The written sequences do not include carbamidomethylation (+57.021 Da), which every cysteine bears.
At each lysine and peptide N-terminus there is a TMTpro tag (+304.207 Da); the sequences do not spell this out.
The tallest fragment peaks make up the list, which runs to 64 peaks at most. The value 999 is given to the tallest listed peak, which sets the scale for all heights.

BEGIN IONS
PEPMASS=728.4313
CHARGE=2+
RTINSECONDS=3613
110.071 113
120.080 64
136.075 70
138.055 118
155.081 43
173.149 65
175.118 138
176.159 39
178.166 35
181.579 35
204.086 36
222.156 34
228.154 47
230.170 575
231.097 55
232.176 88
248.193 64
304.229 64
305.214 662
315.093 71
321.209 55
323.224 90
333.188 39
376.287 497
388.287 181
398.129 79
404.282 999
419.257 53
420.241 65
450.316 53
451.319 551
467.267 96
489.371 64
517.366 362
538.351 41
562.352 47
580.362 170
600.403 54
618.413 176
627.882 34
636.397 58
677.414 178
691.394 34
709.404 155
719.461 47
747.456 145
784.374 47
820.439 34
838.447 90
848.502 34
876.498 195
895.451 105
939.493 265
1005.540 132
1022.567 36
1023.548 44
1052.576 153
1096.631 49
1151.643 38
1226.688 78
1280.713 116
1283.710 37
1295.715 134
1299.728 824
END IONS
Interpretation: VITEEEK
Estimated probability: 0.90
Other possibilities: VLTEEEK [0.05]
These differ only by I and L, which have the same mass.
Molecular formula: C52[13C]14H112N10[15N]4O21
Error: +0.2 ppm
Explained intensity: 54%
Neutral mass: 1454.848 Da
Order taken from the database: none
Annotated peaks for the leading candidate: internal-TE (231.097), tag ion (305.214), a1 (376.287), b1 (404.282), y1 (451.319), a2 (489.371), b2 (517.366), y2-H2O (562.352), y2 (580.362), b3-H2O (600.403), b3 (618.413), y3-H2O (691.394), y3 (709.404), a4 (719.461), b4 (747.456), y4-H2O (820.439), y4 (838.447), a5 (848.502), b5 (876.498), y5 (939.493), b6 (1005.540), y6 (1052.576)

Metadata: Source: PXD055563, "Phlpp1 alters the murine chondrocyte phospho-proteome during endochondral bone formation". Species: Mus musculus. The sample: material: chondrocytes; extract: total protein (unenriched); fraction: 10. Digested with trypsin. Measured on Orbitrap Fusion Lumos.